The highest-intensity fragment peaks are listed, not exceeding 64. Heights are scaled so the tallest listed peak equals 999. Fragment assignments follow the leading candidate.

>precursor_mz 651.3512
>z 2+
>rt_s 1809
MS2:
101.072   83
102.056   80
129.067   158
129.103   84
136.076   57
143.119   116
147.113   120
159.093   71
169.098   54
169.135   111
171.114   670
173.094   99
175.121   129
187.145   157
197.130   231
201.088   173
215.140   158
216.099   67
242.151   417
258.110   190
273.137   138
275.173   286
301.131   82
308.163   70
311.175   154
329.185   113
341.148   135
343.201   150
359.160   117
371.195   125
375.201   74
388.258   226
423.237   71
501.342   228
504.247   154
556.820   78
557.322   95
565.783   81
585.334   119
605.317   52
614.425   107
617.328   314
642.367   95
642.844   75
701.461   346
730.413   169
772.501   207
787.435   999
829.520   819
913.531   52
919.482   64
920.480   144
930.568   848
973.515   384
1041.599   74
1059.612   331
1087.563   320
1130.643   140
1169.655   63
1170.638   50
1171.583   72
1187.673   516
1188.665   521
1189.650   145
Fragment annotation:
  175.12 y1 +R
  375.20 y3 +AE
  504.25 y4 +E
  617.33 y5 +L
  730.41 y6 +L
  787.44 y7 +G
  973.52 y8 +W
  1087.56 y9 +N
  215.14 b2 +LT
  329.19 b3 +N
  1171.58 y10-NH3
  197.13 b2-H2O
  311.18 b3-H2O
  187.15 a2
  102.06 Imm-E
  159.09 Imm-W
Assignment: LTNWGLLEAER (prob. 0.99)
Mass error: +7.9 ppm; From protein: Uncharacterized protein (C3Y92_16190, A0A4P6HPJ6); Precursor neutral mass: 1300.688 Da
Another precursor seems to contribute: IGAETGASILLGAK, charge 2, m/z 650.88; its peaks: y1 147.11, b2 171.11, b3 242.15, y3 275.17, b4 371.20, y4 388.26, y5 501.34, y6 614.43, y7 701.46, y8 772.50, y9 829.52, y10 930.57, y11 1059.61, y12 1130.64, y13 1187.67

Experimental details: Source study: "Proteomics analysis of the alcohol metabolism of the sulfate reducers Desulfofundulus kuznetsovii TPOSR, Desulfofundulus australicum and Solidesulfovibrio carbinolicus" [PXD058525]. The sample: material: cells; genotype: wild type; treatment: electron donor: ethanol; dose: 20 mM; medium: sulfate basal medium with cobalt and vitamin B12; time: mid-exponential phase. Digestion: trypsin. The instrument in this experiment was Orbitrap Exploris 480; ions were fragmented by HCD.